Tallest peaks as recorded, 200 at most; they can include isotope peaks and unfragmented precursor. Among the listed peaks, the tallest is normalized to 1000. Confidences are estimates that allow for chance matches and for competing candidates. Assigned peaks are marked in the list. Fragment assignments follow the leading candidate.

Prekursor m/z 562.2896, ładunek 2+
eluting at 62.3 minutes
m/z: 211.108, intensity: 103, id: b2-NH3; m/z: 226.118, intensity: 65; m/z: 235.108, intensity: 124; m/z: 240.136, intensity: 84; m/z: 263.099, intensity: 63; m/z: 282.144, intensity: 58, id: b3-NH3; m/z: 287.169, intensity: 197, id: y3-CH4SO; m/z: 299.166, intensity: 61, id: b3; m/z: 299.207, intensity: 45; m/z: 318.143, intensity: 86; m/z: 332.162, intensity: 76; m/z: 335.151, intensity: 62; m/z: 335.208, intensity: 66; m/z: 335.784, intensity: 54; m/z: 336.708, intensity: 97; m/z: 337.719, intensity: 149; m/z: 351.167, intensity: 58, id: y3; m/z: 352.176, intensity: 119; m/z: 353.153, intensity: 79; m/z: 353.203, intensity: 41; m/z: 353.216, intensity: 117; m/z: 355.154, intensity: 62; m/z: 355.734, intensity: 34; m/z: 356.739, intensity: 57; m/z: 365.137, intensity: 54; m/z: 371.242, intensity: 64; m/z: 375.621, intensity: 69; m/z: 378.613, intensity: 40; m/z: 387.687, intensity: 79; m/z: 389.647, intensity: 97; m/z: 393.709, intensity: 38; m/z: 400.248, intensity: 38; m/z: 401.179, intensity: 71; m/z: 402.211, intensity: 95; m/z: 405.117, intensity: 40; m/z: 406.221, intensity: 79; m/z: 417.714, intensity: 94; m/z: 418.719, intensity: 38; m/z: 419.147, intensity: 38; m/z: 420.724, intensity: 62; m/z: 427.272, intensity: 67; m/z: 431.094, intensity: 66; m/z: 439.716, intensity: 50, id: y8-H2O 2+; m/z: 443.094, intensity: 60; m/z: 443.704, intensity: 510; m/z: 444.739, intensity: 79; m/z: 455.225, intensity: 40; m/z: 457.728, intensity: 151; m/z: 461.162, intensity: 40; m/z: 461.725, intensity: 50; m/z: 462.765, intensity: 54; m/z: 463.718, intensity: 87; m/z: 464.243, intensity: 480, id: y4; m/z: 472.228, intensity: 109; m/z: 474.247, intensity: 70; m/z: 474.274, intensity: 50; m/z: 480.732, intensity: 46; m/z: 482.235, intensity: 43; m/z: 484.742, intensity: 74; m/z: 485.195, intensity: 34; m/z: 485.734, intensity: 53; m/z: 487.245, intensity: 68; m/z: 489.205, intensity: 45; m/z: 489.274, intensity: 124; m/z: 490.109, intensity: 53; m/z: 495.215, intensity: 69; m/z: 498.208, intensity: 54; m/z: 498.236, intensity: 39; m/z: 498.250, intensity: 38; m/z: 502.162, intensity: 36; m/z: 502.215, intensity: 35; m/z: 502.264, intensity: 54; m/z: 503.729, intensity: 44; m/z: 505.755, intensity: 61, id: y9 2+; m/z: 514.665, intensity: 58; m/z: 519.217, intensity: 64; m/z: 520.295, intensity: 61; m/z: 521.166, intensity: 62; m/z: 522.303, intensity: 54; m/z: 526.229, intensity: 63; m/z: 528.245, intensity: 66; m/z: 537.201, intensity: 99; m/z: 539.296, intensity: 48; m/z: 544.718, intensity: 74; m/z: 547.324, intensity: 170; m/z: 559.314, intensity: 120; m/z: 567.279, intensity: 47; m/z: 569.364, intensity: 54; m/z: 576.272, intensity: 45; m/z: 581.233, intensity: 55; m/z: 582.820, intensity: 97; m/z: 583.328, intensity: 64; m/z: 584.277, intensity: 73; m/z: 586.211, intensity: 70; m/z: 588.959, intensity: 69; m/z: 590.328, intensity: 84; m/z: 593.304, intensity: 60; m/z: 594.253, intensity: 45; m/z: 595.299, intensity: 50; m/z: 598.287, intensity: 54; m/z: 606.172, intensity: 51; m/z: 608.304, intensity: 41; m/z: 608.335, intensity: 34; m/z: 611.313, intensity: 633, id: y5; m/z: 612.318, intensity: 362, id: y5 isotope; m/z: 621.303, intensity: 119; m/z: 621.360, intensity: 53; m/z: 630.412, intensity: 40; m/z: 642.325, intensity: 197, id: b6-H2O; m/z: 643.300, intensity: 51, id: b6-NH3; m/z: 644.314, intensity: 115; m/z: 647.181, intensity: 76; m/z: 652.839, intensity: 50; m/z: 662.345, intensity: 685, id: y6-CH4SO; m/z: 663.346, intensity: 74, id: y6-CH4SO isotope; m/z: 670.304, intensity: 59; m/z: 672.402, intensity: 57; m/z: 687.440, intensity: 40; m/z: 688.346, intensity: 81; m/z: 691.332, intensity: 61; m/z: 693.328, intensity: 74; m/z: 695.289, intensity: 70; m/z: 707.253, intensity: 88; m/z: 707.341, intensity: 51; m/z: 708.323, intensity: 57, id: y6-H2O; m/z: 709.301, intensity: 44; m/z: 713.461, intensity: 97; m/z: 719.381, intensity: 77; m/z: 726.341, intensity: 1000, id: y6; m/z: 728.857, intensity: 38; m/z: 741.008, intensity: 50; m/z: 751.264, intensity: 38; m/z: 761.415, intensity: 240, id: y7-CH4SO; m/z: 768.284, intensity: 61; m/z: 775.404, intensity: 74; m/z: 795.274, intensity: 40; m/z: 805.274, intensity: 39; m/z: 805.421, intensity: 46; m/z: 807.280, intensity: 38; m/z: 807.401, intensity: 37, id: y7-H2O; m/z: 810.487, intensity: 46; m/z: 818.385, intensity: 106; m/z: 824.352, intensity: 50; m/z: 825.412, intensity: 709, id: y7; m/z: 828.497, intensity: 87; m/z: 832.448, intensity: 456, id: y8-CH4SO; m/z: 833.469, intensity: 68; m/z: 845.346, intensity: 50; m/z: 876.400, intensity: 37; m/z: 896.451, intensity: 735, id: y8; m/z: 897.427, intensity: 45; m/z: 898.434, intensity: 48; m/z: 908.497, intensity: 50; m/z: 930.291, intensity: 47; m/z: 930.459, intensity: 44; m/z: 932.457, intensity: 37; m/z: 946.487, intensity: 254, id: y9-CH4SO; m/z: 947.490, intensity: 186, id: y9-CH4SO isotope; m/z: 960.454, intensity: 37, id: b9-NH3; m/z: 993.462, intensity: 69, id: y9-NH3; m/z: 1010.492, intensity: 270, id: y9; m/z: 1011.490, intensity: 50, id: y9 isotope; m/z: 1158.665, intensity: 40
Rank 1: INAVDFLM[+15.9949]GK [0.99]
Formula: C50H82N12O15S | Calculated monoisotopic mass: 1122.5743 Da | Precursor mass error: -8.6 ppm | Intensity explained: 44% | Cleavages seen: 7 of 9 | Source protein: UDP-glucose ceramide glucosyltransferase-like 1 (UGGT2, A0AAA9RVW3) | Protein positions: 663-672 | Species: Bos taurus | Measured neutral mass: 1122.565 Da | Order not shown by the fragments: M8-K10

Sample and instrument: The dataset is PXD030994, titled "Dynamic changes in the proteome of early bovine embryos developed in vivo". The sample derives from Bos taurus. Proteolysis: trypsin. Run on timsTOF Pro.